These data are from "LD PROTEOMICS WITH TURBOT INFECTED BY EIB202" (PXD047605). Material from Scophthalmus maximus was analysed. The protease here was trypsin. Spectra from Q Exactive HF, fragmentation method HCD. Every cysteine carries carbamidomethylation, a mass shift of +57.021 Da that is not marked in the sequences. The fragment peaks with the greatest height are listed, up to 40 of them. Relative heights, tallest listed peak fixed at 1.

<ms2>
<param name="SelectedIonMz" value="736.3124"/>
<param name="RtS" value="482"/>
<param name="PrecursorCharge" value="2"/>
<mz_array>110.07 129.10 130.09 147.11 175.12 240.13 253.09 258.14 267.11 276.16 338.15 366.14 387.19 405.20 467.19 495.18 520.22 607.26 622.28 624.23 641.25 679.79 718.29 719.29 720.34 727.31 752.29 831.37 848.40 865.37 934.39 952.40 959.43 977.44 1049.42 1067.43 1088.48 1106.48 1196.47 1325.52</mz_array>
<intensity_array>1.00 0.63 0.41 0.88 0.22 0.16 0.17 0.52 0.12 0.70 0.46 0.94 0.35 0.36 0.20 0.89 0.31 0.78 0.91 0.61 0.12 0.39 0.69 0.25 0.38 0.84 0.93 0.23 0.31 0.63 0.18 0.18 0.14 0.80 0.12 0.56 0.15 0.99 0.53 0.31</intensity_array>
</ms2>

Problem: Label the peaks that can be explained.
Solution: 147.11 (y1), 276.16 (y2), 405.20 (y3), 520.22 (y4), 607.26 (y5), 720.34 (y6), 848.40 (y7), 977.44 (y8), 1106.48 (y9), 622.28 (y10(2+)), 679.79 (y11(2+)), 366.14 (b3), 495.18 (b4), 624.23 (b5), 752.29 (b6), 865.37 (b7), 952.40 (b8), 1067.43 (b9), 1196.47 (b10), 1325.52 (b11), 129.10 (y1-H2O), 130.09 (y1-NH3), 258.14 (y2-H2O), 387.19 (y3-H2O), 831.37 (y7-NH3), 959.43 (y8-H2O), 1088.48 (y9-H2O), 934.39 (b8-H2O), 1049.42 (b9-H2O), 338.15 (a3), 467.19 (a4), 727.31 (prec-H2O(2+)), 253.09 (DH internal), 267.11 (HE internal), 110.07 (immonium H)

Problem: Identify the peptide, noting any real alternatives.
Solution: (ac)-ADHEEQLSDEEK
Assignment confidence: 0.99

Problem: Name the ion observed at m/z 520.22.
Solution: m/z 520.22 is y4: the last 4 residues (DEEK), charge 1+.

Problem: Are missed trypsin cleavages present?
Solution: None were missed.

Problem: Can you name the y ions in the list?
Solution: y1, y2, y3, y4, y5, y6, y7, y8, y9, y10 and y11.

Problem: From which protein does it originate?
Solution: F-actin-capping protein subunit alpha (F2P81_006279, A0A2U9BUI4), residues 2 to 13.